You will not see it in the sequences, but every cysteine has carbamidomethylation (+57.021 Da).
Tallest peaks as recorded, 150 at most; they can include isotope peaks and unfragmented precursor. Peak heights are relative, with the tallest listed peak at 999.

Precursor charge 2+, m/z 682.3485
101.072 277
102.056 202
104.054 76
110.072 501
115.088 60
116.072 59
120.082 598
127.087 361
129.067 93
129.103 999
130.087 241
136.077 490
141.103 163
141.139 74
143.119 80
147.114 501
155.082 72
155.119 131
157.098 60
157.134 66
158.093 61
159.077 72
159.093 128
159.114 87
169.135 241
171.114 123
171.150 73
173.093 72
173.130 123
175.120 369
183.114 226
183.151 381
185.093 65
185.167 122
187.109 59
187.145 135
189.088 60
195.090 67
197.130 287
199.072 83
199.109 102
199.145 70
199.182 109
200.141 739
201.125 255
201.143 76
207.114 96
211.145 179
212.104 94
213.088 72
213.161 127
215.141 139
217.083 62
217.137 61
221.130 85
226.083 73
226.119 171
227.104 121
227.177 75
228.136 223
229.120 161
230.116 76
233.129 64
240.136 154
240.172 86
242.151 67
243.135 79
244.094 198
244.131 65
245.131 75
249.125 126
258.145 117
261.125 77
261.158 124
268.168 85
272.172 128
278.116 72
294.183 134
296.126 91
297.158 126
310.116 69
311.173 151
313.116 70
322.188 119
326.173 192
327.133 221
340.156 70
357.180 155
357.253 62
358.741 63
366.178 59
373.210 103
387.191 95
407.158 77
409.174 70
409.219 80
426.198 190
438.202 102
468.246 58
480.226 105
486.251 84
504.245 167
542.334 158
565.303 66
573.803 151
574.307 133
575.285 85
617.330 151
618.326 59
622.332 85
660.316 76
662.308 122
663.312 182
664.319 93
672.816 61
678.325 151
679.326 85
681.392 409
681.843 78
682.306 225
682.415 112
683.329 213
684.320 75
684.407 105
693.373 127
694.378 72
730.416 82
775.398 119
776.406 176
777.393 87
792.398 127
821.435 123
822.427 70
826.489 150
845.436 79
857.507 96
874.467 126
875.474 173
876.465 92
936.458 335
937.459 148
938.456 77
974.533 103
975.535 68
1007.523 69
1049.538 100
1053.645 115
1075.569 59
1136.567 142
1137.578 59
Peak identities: 102.056: Imm-E; 129.103: y(1)-H2O; 130.087: y(1)-NH3; 136.077: Imm-Y; 147.114: y(1); 200.141: a(2); 201.143: a(2) iso1; 228.136: b(2); 244.131: y(2)-NH3; 261.158: y(2); 340.156: b(3)-NH3; 357.180: b(3); 504.245: y(4); 617.330: y(5); 730.416: y(6); 875.474: y(7)-H2O; 1007.523: y(8); 1136.567: y(9); 1137.578: y(9) iso1
Best match: NIENYLLNENK [0.99]
PTMs: none
Chemical formula: C59H94N16O21
Precursor mass error: +3.3 ppm
Matched intensity: 22%
Cleavages seen: 7 of 10
Residues whose order the peaks leave open: N1-I2, N4-Y5, N8-E9

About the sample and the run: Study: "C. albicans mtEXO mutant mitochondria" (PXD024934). The sample material stems from Candida albicans. Proteolytic enzyme: trypsin. MS2 spectra: HCD, acquired on LTQ Orbitrap Elite.